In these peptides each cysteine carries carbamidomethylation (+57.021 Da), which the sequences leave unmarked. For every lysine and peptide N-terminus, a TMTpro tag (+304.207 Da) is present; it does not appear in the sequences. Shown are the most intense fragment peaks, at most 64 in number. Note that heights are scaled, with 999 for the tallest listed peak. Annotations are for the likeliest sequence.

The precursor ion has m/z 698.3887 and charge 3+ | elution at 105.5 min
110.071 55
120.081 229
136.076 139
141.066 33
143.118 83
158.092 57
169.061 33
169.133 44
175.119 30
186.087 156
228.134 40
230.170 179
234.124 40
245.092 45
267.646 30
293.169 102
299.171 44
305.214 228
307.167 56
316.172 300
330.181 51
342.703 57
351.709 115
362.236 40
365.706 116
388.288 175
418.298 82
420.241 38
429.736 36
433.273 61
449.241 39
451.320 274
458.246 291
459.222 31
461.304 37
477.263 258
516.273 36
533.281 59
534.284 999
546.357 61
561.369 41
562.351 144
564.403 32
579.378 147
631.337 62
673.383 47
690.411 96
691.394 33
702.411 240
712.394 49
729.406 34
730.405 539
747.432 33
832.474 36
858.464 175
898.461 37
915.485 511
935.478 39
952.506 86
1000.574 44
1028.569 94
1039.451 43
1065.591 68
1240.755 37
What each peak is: {"imm. F": 120.081, "int(QG-CO)": 158.092, "int(QG)": 186.087, "int(VQ)": 228.134, "int(N(-nh3)F)": 245.092, "int(QGI)": 299.171, "intact tag": 305.214, "b1": 362.236, "y1": 451.320, "b2": 477.263, "b3-H2O": 516.273, "b3": 534.284, "y2-H2O": 561.369, "y2-NH3": 562.351, "y2": 579.378, "b4": 631.337, "y3-H2O": 690.411, "y3-NH3": 691.394, "a5": 702.411, "b5-H2O": 712.394, "b5": 730.405, "b6": 858.464, "b7-NH3": 898.461, "b7": 915.485, "y5-NH3": 935.478, "y5": 952.506, "a8": 1000.574, "b8": 1028.569, "y6": 1065.591}
Sequence: GDGPVQGIIN(-nh3)FEQK
Assignment confidence: moderate
Measured neutral mass: 2092.144 Da

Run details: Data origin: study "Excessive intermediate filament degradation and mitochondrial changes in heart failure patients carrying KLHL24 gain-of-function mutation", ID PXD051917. The sample originates from Homo sapiens. Enzyme: trypsin. Mass spectrometer Orbitrap Exploris 480, fragmentation HCD.